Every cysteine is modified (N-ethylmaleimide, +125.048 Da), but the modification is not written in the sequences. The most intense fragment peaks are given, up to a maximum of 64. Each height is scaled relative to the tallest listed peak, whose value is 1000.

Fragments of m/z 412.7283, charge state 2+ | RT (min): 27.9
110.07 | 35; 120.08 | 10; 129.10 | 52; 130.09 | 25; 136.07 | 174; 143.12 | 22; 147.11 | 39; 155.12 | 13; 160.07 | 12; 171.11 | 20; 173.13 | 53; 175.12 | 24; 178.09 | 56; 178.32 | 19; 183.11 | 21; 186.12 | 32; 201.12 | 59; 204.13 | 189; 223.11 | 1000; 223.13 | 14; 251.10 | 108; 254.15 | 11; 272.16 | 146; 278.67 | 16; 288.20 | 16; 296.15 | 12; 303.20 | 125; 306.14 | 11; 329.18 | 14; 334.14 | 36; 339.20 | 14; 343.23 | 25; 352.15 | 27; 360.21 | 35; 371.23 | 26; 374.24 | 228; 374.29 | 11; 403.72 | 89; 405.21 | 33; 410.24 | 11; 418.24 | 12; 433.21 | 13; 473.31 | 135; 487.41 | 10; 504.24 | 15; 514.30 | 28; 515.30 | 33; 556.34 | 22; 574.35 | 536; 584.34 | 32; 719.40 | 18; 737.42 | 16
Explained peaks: y1 at 147.11, y2 at 204.13, y3 at 303.20, y4 at 374.24, y5 at 473.31, y6 at 574.35, y7 at 737.42, b2 at 251.10, b3 at 352.15, y1-H2O at 129.10, y1-NH3 at 130.09, y2-H2O at 186.12, y6-H2O at 556.34, y6-H2O++ at 278.67, y7-H2O at 719.40, y7-H2O++ at 360.21, b3-H2O at 334.14, b4-H2O at 433.21, b5-H2O at 504.24, a2 at 223.11, p-H2O++ at 403.72, internal VA-CO at 143.12, internal VA at 171.11, internal TV-CO at 173.13, internal TV-H2O at 183.11, internal TV at 201.12, internal TVA-H2O at 254.15, internal TVA at 272.16, internal TVAV at 371.23, imm(Y) at 136.07
Match: SYTVAVGK, probability 99%
Modified residues: none; Share of listed intensity explained: 88%; Backbone bonds with an ion: 7 of 7

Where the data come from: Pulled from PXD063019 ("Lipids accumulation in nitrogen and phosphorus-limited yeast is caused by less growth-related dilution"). The study covers Yarrowia lipolytica and Rhodotorula toruloides. Sample conditions: strain: IFO0880; material: cells; method: label-free data-dependent acquisition, Orbitrap Fusion Lumos. Proteolysis: trypsin. Fragmented by HCD.